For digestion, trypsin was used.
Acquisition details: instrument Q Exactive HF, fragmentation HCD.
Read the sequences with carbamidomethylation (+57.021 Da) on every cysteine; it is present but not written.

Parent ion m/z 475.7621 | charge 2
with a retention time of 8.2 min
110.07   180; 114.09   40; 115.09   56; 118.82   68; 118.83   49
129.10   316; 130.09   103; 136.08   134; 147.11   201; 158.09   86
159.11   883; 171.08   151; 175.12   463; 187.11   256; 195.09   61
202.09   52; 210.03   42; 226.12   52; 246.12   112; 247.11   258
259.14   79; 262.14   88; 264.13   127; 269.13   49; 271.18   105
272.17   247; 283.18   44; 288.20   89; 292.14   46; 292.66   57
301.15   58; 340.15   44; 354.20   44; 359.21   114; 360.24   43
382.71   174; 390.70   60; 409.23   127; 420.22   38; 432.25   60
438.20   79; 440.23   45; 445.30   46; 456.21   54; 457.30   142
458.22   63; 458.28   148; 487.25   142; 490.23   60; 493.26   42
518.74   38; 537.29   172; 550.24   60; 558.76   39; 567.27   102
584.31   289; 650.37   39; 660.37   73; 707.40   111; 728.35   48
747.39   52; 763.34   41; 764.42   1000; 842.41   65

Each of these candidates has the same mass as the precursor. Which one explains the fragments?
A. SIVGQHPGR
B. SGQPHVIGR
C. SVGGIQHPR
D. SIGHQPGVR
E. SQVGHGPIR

Answer: C

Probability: 99%
Peak labels:
imm(H) 110.07
y1-17 158.09
a2 159.11
y1 175.12
b2 187.11
b3-18 226.12
y2 272.17
b4 301.15
y6^2 354.20
y7^2 382.71
y3 409.23
y8^2 432.25
y4 537.29
y5 650.37
y6 707.40
y7-17 747.39
y7 764.42